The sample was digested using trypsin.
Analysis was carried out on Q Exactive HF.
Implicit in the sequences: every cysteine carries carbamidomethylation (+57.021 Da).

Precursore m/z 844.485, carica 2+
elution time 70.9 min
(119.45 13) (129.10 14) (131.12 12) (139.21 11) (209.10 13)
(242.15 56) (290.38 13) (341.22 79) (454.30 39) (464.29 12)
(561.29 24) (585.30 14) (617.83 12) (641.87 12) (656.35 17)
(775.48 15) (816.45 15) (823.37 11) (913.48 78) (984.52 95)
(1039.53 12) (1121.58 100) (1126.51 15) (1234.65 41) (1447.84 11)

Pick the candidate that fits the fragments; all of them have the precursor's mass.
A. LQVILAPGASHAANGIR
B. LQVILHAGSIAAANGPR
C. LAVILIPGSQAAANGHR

Option B: LQVILHAGSIAAANGPR. Ion matches (b and y): 7 for A, 12 for B and 0 for C.

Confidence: 99%
Assignments: 242.15 (b2+) | 341.22 (b3+) | 454.30 (b4+) | 561.29 (y12++) | 585.30 (y6+) | 617.83 (y13++) | 656.35 (y7+) | 775.48 (b7+) | 913.48 (y10+) | 984.52 (y11+) | 1121.58 (y12+) | 1234.65 (y13+)